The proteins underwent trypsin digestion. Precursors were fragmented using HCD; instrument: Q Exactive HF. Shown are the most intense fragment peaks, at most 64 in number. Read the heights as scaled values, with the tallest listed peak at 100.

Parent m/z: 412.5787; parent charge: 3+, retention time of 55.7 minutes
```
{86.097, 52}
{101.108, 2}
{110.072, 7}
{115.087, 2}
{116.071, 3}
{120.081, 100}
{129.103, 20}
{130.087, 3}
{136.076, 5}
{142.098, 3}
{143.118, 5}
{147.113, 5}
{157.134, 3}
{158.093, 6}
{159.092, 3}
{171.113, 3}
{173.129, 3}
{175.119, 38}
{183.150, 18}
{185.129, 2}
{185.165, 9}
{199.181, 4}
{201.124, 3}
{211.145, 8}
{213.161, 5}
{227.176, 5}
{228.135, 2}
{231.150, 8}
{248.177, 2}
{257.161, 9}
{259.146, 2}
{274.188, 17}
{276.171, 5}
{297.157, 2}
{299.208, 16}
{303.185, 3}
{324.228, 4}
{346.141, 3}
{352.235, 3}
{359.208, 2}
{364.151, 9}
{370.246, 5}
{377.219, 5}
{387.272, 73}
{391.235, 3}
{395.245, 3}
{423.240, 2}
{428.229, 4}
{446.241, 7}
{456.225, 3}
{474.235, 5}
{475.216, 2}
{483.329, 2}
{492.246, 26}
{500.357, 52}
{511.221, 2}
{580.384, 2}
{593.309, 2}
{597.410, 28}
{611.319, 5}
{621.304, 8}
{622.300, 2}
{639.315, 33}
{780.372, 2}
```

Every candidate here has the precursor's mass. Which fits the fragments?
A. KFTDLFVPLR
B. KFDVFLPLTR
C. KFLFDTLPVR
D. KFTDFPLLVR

D, sequence KFTDFPLLVR.

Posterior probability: 0.99
Marked peaks:
* 120.081 = Imm-F
* 387.272 = y3
* 86.097 = Imm-L/I
* 500.357 = y4
* 175.119 = y1
* 639.315 = b5
* 597.410 = y5
* 492.246 = b4
* 183.150 = internal-PL-28
* 274.188 = y2
* 299.208 = y5^2+
* 364.151 = internal-FTD
* 185.165 = internal-LV-28
* 257.161 = y2-17
* 211.145 = internal-PL
* 621.304 = b5-18
* 158.093 = y1-17
* 276.171 = b2
* 611.319 = a5
* 370.246 = y3-17
* 474.235 = b4-18
* 213.161 = internal-LV
* 377.219 = b3
* 227.176 = internal-LL
* 199.181 = internal-LL-28
* 324.228 = internal-PLL
* 346.141 = internal-FTD-18
* 359.208 = b3-18
* 248.177 = a2
* 259.146 = b2-17
* 475.216 = b4-17
* 483.329 = y4-17
* 101.108 = a1
* 580.384 = y5-17
* 511.221 = internal-FTDF